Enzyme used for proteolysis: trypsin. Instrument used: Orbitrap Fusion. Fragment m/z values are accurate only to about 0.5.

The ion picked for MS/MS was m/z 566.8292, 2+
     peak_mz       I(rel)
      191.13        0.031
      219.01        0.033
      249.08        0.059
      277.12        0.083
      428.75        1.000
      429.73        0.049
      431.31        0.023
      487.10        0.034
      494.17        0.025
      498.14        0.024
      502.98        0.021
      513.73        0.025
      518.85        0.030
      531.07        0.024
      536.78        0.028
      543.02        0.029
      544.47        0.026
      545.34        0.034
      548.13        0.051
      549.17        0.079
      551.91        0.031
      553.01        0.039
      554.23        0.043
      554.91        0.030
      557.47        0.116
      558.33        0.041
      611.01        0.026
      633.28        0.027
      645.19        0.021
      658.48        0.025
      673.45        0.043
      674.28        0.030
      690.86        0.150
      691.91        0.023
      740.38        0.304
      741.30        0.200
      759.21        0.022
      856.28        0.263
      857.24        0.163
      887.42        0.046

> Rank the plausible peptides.
* YLPNFPILR (90%)

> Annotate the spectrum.
249.08 a2 | 277.12 b2 | 428.75 y7++ | 557.47 p-H2O++ | 856.28 y7 | 857.24 y7 isotope

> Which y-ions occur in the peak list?
y7.

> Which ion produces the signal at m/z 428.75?
That's y7++ at m/z 428.75, in other words the last 7 residues (PNFPILR), charge 2+.

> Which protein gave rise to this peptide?
Rieske domain-containing protein (KP509_16G079700, A0A8T2T092), residues 286 to 294.